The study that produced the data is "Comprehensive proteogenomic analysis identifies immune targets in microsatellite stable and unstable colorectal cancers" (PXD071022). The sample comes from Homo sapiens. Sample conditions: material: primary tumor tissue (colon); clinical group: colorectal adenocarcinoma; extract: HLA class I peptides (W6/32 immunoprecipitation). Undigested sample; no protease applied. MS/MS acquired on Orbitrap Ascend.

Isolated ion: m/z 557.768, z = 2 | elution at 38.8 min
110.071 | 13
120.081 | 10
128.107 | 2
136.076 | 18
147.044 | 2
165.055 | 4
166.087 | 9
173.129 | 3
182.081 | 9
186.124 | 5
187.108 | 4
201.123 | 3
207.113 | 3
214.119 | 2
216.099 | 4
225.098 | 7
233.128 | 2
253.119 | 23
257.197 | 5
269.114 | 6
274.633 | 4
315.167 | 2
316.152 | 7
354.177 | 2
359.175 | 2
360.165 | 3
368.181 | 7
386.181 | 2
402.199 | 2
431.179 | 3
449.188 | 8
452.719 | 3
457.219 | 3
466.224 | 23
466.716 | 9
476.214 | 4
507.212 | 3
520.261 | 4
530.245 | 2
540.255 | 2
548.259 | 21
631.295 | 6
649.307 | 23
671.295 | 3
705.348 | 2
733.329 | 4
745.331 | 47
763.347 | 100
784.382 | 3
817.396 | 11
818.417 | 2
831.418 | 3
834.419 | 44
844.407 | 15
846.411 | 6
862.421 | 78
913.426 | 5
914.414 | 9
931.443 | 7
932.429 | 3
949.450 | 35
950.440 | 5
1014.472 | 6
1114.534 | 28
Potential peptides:
- HSSHVTNVSF	99%
Modified residues: none; Molecular formula: C48H71N15O16; Explained intensity: 76%; Bond coverage: 7 of 9; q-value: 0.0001; From protein: Echinoderm microtubule-associated protein-like 4 (EML4, Q9HC35); Species: Homo sapiens
Ion assignments: 110.071 = imm. H | 120.081 = imm. F | 166.087 = y(1) | 173.129 = VT-CO internal | 186.124 = NV-CO internal | 187.108 = VS internal | 201.123 = VT internal | 214.119 = NV internal | 216.099 = TN internal | 225.098 = b(2) | 253.119 = y(2) | 274.633 = b(5)²⁺ | 315.167 = VTN internal | 316.152 = b(6)-H2O²⁺ | 402.199 = TNVS internal | 431.179 = b(4)-H2O | 449.188 = b(4) | 466.716 = b(9)-NH3²⁺ | 520.261 = a(5) | 530.245 = b(5)-H2O | 548.259 = b(5) | 631.295 = b(6)-H2O | 649.307 = b(6) | 745.331 = b(7)-H2O | 763.347 = b(7) | 834.419 = a(8) | 844.407 = b(8)-H2O | 862.421 = b(8) | 931.443 = b(9)-H2O | 932.429 = b(9)-NH3 | 949.450 = b(9) | 1114.534 = prec